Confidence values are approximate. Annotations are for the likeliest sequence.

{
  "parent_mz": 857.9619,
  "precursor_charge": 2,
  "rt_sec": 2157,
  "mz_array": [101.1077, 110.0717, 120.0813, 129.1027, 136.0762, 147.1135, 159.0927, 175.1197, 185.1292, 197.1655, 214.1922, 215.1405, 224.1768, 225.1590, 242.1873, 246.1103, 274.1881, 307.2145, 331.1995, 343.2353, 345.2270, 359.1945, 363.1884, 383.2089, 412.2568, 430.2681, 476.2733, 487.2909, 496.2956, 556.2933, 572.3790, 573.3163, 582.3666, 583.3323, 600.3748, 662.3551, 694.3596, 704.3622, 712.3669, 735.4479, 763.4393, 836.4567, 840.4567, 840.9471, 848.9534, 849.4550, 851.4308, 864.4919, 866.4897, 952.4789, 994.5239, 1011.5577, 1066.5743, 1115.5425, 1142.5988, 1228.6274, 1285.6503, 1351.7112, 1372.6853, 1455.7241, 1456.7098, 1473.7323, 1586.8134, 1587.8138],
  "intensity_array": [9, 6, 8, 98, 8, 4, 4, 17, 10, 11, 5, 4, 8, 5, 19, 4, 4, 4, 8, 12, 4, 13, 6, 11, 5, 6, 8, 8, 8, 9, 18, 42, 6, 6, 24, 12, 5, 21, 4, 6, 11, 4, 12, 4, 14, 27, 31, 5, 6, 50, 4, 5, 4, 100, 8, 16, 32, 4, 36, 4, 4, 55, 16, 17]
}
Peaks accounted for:
m/z 175.1197: y1
m/z 345.2270: y3
m/z 573.3163: y5
m/z 704.3622: y6
m/z 851.4308: y7
m/z 952.4789: y8
m/z 1115.5425: y9
m/z 1228.6274: y10
m/z 1285.6503: y11
m/z 1372.6853: y12
m/z 1473.7323: y13
m/z 1586.8134: y14
m/z 242.1873: b2
m/z 343.2353: b3
m/z 430.2681: b4
m/z 487.2909: b5
m/z 600.3748: b6
m/z 763.4393: b7
m/z 864.4919: b8
m/z 1011.5577: b9
m/z 1142.5988: b10
m/z 556.2933: y5-NH3
m/z 1455.7241: y13-H2O
m/z 1456.7098: y13-NH3
m/z 224.1768: b2-H2O
m/z 225.1590: b2-NH3
m/z 412.2568: b4-H2O
m/z 582.3666: b6-H2O
m/z 994.5239: b9-NH3
m/z 101.1077: a1
m/z 214.1922: a2
m/z 572.3790: a6
m/z 735.4479: a7
m/z 848.9534: prec-H2O^2
m/z 215.1405: internal LT
m/z 246.1103: internal TSG
m/z 359.1945: internal LTSG
m/z 120.0813: imm. F
m/z 136.0762: imm. Y
m/z 849.4550: prec-H2O^2 iso1
m/z 1587.8138: y14 iso1
Candidates:
#1 KLTSGIYTFMPMGLR (prob. 99%)
Mods: none; Formula: C78H127N19O20S2; Intensity explained: 74%; Taxon: Nitratidesulfovibrio vulgaris; Precursor neutral mass: 1713.909 Da

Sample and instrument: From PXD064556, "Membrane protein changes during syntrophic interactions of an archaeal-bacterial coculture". The study's record names Nitratidesulfovibrio vulgaris str. Hildenborough and Methanococcus maripaludis S2. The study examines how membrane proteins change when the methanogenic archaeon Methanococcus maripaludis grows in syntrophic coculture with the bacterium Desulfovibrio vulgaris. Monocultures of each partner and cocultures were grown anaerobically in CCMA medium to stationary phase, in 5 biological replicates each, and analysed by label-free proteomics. Sample conditions: material: whole cells; medium: CCMA medium, anaerobic, 37 °C; time: stationary phase. Proteins were subjected to digestion with trypsin. Fragmentation was carried out by HCD, with Orbitrap Exploris 480 as the instrument.